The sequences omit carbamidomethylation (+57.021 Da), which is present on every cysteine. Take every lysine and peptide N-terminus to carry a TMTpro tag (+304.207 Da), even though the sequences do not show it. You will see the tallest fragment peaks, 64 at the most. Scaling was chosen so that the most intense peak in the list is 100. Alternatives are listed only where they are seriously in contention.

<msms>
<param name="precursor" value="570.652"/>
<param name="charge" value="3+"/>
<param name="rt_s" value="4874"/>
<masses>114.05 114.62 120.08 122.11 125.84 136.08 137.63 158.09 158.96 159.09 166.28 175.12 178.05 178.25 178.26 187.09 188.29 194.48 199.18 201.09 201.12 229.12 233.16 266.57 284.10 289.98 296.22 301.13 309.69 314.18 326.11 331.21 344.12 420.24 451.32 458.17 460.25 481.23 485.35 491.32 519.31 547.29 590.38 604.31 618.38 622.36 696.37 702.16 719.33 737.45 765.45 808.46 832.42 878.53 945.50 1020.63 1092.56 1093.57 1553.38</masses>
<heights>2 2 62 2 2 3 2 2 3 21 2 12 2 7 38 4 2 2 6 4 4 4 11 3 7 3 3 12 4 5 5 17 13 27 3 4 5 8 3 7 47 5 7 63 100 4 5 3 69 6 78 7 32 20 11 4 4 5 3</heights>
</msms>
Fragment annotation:
175.12  y1 +R
331.21  y3 +GV
460.25  y4 +E
547.29  y5 +S
604.31  y6 +G
719.33  y7 +D
832.42  y8 +I
945.50  y9 +L
1092.56  y10 +F
420.24  b1 +D
519.31  b2 +V
618.38  b3 +V
765.45  b4 +F
878.53  b5 +L
158.09  y1-NH3
314.18  y3-NH3
491.32  a2
590.38  a3
737.45  a4
201.12  int ID-CO
229.12  int ID
120.08  immonium F
1093.57  y10 isotope
Shortlist:
1. DVVFLIDGSEGVR: near certain
Explained intensity: 74% | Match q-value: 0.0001 | From protein: Collagen alpha-3(VI) chain (Col6a3, E9PWQ3) | Residues: 1026-1038 | Organism: Mus musculus | Precursor neutral mass: 1708.934 Da | Stretches of unproven order: G11-V12

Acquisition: The origin of the sample is Mus musculus. Sample conditions: material: heart. Enzymatic digestion was performed using trypsin. Fragment spectra were generated by HCD and measured on Orbitrap Fusion Lumos.